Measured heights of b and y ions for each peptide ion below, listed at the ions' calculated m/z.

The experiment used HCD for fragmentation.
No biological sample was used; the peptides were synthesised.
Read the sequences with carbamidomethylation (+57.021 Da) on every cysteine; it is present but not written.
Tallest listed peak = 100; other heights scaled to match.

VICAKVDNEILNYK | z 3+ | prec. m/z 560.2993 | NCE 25
1107.57; 2 (y9)
1029.50; 1 (b9)
1008.50; 2 (y8)
893.47; 2 (y7)
790.41; 12 (y13++)
779.43; 1 (y6)
733.87; 100 (y12++)
653.85; 9 (y11++)
650.39; 5 (y5)
618.34; 3 (y10++)
537.30; 8 (y4)
515.26; 1 (b9++)
424.22; 3 (y3)
373.19; 2 (b3)
310.18; 3 (y2)
213.16; 14 (b2)

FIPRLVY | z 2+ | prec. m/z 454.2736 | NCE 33
760.47; 1 (y6)
726.47; 2 (b6)
647.39; 100 (y5)
627.40; 1 (b5)
550.33; 2 (y4)
324.20; 4 (y5++)
261.16; 4 (b2)
182.08; 7 (y1)

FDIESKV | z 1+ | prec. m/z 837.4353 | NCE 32
720.36; 15 (b6)
690.37; 9 (y6)
592.26; 25 (b5)
575.34; 41 (y5)
505.23; 48 (b4)
462.26; 42 (y4)
376.19; 62 (b3)
333.21; 100 (y3)
263.10; 82 (b2)
246.18; 69 (y2)

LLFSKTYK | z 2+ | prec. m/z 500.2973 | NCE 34
886.50; 26 (y7)
773.42; 100 (y6)
626.35; 38 (y5)
539.32; 10 (y4)
443.76; 11 (y7++)
411.22; 19 (y3)
387.21; 15 (y6++)
313.68; 2 (y5++)
310.18; 7 (y2)
227.18; 22 (b2)
147.11; 14 (y1)

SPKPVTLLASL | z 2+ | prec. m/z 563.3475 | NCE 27
994.59; 12 (b10)
907.56; 86 (b9)
836.52; 77 (b8)
813.51; 2 (y8)
723.44; 100 (b7)
617.39; 1 (y6)
610.36; 13 (b6)
509.31; 6 (b5)
497.80; 22 (b10++)
454.28; 53 (b9++)
418.77; 75 (b8++)
403.26; 5 (y4)
362.22; 23 (b7++)
313.19; 7 (b3)
290.17; 19 (y3)
219.13; 98 (y2)
185.09; 2 (b2)
132.10; 20 (y1)

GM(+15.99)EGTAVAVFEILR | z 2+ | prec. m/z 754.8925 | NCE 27
1304.72; 21 (y12)
1175.68; 27 (y11)
1118.66; 19 (y10)
1017.61; 46 (y9)
946.57; 56 (y8)
847.50; 100 (y7)
832.39; 5 (b9)
776.47; 32 (y6)
733.32; 6 (b8)
726.38; 2 (y13++)
677.40; 34 (y5)
662.28; 11 (b7)
652.86; 2 (y12++)
563.21; 9 (b6)
530.33; 11 (y4)
492.18; 8 (b5)
401.29; 6 (y3)
391.13; 5 (b4)
334.11; 13 (b3)
288.20; 6 (y2)
205.06; 24 (b2)
175.12; 5 (y1)

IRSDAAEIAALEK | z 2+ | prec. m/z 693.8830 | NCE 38
1240.65; 7 (b12)
1111.61; 8 (b11)
998.53; 44 (b10)
927.49; 26 (b9)
915.51; 1 (y9)
856.45; 25 (b8)
743.37; 100 (b7)
644.40; 1 (y6)
614.33; 13 (b6)
543.29; 8 (b5)
531.31; 5 (y5)
472.25; 27 (b4)
464.25; 11 (b9++)
460.28; 9 (y4)
428.73; 21 (b8++)
389.24; 12 (y3)
372.19; 13 (b7++)
357.22; 2 (b3)
307.67; 3 (b6++)
276.16; 20 (y2)
147.11; 29 (y1)

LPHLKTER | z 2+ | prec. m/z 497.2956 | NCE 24
783.45; 8 (y6)
646.39; 5 (y5)
533.30; 5 (y4)
440.75; 29 (y7++)
392.23; 100 (y6++)
348.20; 3 (b3)
175.12; 3 (y1)

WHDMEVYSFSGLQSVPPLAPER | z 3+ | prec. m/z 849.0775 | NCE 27
1766.78; 2 (b15)
1452.63; 4 (b12)
1339.54; 4 (b11)
1282.52; 2 (b10)
1195.49; 3 (b9)
1093.60; 4 (y10)
1048.42; 2 (b8)
965.54; 10 (y9)
961.39; 5 (b7)
878.51; 5 (y8)
834.36; 3 (b14++)
798.32; 6 (b6)
790.85; 2 (b13++)
779.44; 100 (y7)
699.26; 2 (b5)
682.39; 6 (y6)
670.27; 1 (b11++)
472.25; 4 (y4)
401.21; 5 (y3)
390.22; 32 (y7++)
341.70; 3 (y6++)
324.15; 2 (b2)
175.12; 2 (y1)

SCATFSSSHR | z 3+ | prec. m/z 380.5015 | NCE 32
892.43; 2 (y8)
821.39; 11 (y7)
720.34; 44 (y6)
573.27; 100 (y5)
486.24; 43 (y4)
420.15; 2 (b4)
411.20; 4 (y7++)
399.21; 22 (y3)
360.67; 10 (y6++)
319.11; 2 (b3)
312.18; 15 (y2)
287.14; 8 (y5++)
248.07; 17 (b2)
243.62; 5 (y4++)
200.11; 4 (y3++)
175.12; 30 (y1)
156.59; 4 (y2++)